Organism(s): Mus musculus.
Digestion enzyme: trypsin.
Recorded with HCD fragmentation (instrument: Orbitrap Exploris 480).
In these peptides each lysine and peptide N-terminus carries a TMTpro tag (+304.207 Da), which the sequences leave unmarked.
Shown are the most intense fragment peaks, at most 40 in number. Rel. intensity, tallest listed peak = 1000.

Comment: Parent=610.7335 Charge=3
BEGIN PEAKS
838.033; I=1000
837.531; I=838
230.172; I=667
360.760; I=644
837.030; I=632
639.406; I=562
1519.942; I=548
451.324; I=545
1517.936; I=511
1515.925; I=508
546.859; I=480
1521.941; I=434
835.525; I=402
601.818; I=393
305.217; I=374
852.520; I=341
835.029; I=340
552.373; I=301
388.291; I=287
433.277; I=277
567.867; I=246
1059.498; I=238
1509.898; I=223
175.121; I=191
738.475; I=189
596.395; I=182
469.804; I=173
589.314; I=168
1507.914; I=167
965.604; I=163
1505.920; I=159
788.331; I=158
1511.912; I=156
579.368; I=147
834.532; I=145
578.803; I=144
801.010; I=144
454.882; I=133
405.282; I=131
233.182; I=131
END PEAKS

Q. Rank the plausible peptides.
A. QKLNVSTK [near certain]

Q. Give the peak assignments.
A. 451.324 y1, 552.373 y2, 639.406 y3, 738.475 y4, 852.520 y5, 965.604 y6, 433.277 b1, 546.859 b4(2+), 596.395 b5(2+), 405.282 a1, 305.217 tag ion

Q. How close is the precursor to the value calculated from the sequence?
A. The calculated value is m/z 610.7258, and the resulting error is +12.6 ppm.

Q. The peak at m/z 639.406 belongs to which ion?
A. The peak at m/z 639.406 is y3: the last 3 residues (STK), charge 1+.

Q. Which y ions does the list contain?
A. y1, y2, y3, y4, y5 and y6.

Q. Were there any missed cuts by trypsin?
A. Number missed: 1, directly after K2.